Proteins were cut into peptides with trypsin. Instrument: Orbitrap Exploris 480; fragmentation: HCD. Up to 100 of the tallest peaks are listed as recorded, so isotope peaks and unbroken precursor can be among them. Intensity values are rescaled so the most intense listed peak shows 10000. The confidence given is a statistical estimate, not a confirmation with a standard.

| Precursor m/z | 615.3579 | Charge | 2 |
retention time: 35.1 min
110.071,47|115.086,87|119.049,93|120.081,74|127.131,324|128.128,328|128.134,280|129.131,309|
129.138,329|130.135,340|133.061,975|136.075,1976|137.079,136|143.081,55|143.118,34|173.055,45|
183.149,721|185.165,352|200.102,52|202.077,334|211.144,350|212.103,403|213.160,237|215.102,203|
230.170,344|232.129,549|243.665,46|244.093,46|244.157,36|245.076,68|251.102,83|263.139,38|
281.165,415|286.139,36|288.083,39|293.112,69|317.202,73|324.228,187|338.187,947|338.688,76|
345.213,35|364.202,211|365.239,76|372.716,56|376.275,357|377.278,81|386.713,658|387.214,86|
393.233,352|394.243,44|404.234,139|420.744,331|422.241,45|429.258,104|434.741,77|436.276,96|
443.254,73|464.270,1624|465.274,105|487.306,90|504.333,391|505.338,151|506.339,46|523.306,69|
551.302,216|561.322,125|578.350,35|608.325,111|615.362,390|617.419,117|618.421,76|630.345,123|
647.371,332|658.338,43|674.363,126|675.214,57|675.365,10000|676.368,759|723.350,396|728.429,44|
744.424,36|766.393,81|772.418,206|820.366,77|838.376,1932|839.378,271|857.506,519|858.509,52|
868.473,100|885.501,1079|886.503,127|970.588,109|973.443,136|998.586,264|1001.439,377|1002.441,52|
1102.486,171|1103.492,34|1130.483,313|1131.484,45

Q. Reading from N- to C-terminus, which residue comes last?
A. Asparagine (N)

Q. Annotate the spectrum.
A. 133.061 is y1 +N | 232.129 is y2 +V | 345.213 is y3 +L | 393.233 is b1 +[+229.1629]-Y | 464.270 is b2 +A | 561.322 is b3 +P | 675.365 is b4 +N | 772.418 is b5 +P | 885.501 is b6 +L | 998.586 is b7 +L | 215.102 is y2-NH3 | 658.338 is b4-NH3 | 868.473 is b6-NH3 | 365.239 is a1 | 436.276 is a2 | 647.371 is a4 | 744.424 is a5 | 857.506 is a6 | 970.588 is a7 | 183.149 is int(PL-CO) | 185.165 is int(LV-CO) | 211.144 is int(PL) | 212.103 is int(PN) | 213.160 is int(LV) | 324.228 is int(PLL) | 422.241 is int(PNPL) | 136.075 is Imm-Y | 230.170 is intact tag | 127.131 is reporter ion | 128.128 is reporter ion | 128.134 is reporter ion | 129.131 is reporter ion | 129.138 is reporter ion | 130.135 is reporter ion | 137.079 is Imm-Y 13C | 465.274 is b2 13C | 676.368 is b4 13C | 858.509 is a6 13C | 886.503 is b6 13C

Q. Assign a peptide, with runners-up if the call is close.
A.
1) [+229.1629]-YAPNPLLVN: confident, 99%

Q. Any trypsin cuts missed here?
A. No missed cleavages.